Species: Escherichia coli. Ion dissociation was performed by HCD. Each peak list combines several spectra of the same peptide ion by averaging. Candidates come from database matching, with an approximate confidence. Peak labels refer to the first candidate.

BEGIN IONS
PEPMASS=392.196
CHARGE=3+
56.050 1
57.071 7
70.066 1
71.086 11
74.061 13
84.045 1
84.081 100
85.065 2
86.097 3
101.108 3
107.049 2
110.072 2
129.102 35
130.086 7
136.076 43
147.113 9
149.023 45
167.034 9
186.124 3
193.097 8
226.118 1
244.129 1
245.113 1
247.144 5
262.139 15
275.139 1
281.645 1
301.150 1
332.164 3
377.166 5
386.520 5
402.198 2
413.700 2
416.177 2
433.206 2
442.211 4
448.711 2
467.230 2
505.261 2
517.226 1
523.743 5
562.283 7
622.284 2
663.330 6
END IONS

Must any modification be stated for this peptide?
No, none to report.

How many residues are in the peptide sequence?
A total of 10 residues.

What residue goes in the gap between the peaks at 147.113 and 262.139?
Between the peaks lies a gap of 115.026, matching aspartate (D), for which the residue mass is 115.027.

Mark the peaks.
84.081 (immonium K-NH3) | 136.076 (immonium Y) | 129.102 (y1-H2O) | 262.139 (y2) | 74.061 (y1++) | 147.113 (y1) | 130.086 (y1-NH3) | 562.283 (y5) | 663.330 (y6) | 523.743 (y9++) | 377.166 (y3) | 386.520 (precursor-NH3+++) | 442.211 (y8++) | 101.108 (a1) | 448.711 (b8-NH3++) | 413.700 (y7++) | 416.177 (internal GKDD) | 433.206 (y8-H2O++) | 402.198 (internal TGKD) | 505.261 (y4) | 275.139 (b2-NH3) | 244.129 (y2-H2O) | 245.113 (y2-NH3) | 281.645 (y5++) | 301.150 (internal GKD)

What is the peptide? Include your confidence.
{"KYGYTGKDDK": "99%"}

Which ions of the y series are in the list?
y1, y2, y3, y4, y5, y6, y7, y8 and y9.